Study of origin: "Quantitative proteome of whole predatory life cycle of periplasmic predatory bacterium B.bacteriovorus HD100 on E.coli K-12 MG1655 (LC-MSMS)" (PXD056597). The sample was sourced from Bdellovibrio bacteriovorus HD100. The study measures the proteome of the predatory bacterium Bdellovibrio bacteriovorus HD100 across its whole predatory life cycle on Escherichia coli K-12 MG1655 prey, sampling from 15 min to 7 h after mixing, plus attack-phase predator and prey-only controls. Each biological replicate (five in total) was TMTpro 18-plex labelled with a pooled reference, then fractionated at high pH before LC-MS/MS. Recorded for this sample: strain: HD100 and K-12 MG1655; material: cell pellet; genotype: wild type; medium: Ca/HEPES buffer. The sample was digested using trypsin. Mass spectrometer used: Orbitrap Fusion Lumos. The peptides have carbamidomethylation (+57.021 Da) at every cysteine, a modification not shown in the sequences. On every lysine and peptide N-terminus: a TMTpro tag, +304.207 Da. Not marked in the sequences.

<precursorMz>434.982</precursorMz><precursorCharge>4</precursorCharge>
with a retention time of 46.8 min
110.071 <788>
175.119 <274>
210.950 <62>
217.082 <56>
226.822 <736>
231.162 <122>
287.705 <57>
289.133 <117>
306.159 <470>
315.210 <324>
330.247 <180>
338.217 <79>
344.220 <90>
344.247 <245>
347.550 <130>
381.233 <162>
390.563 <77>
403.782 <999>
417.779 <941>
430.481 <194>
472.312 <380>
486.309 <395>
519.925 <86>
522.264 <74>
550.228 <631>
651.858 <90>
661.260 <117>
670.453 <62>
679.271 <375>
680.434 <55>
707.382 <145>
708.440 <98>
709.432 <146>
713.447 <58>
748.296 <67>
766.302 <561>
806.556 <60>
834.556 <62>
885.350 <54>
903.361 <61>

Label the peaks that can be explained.
110.071 (imm H) | 175.119 (y1) | 217.082 (internal-SE) | 231.162 (b1²⁺) | 287.705 (b2²⁺) | 289.133 (y2-NH3) | 306.159 (y2) | 344.247 (b3²⁺) | 417.779 (b4²⁺) | 430.481 (precursor-H2O⁴⁺) | 486.309 (b5²⁺) | 550.228 (y4) | 651.858 (b8²⁺) | 661.260 (y5-H2O) | 670.453 (b3-NH3) | 679.271 (y5) | 707.382 (b9-H2O²⁺) | 748.296 (y6-H2O) | 766.302 (y6) | 806.556 (a4) | 834.556 (b4) | 885.350 (y7-H2O) | 903.361 (y7)

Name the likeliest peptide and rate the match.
{"RIIFHSEDEMR": "high"}

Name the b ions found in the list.
b1, b2, b3, b4, b5 and b8.

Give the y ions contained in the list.
y1, y2, y4, y5, y6 and y7.

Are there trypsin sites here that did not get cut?
The enzyme failed to cut after R1, giving a count of 1.

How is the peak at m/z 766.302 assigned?
m/z 766.302 is identified as y6, representing the last 6 residues (SEDEMR), charge 1+.